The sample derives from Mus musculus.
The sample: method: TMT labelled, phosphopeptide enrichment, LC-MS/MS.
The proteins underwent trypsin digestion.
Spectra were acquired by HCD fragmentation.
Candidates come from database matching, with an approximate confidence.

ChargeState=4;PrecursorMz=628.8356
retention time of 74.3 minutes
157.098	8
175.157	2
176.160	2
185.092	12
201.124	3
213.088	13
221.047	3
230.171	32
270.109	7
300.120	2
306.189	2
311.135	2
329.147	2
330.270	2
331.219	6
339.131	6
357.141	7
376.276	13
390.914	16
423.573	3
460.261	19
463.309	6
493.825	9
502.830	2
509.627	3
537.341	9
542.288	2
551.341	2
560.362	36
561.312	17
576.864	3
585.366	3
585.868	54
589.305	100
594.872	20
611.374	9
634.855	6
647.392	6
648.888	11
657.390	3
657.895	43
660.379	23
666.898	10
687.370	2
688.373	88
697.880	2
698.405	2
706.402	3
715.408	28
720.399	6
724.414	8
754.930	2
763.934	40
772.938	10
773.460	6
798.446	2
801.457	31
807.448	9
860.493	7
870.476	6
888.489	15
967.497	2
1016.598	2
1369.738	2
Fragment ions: SP-CO internal (157.098), SP internal (185.092), LS internal (201.124), PD internal (213.088), whole tag (230.171), PDG internal (270.109), SPD internal (300.120), b1 (331.219), SPDG internal (357.141), y1 (376.276), y7+++ (423.573), b2 (460.261), y2 (463.309), y5-H2O++ (493.825), y5++ (502.830), y6-H3PO4++ (537.341), y11+++ (542.288), y3 (560.362), a3 (561.312), y7-H3PO4++ (585.868), b3 (589.305), y7++ (634.855), y4 (647.392), y9-H3PO4++ (657.895), a4 (660.379), b4 (688.373), y9-H2O++ (697.880), y10-H3PO4++ (715.408), y11-H3PO4++ (763.934), a5 (773.460), b5 (801.457), y12-H3PO4++ (807.448), a6 (860.493), b6-H2O (870.476), b6 (888.489)
Leading candidate: (+229.16)-TEEVLSPDGSPS(+79.97)K(+229.16)SPSK(+229.16) (prob. 80%) or (+229.16)-TEEVLSPDGSPSK(+229.16)S(+79.97)PSK(+229.16) (prob. 10%) or (+229.16)-TEEVLSPDGS(+79.97)PSK(+229.16)SPSK(+229.16) (prob. 5%)
Localization is not certain.
Source protein: Gamma-adducin (Add3, Q9QYB5); Residues: 668-684; Protein's organism: Mus musculus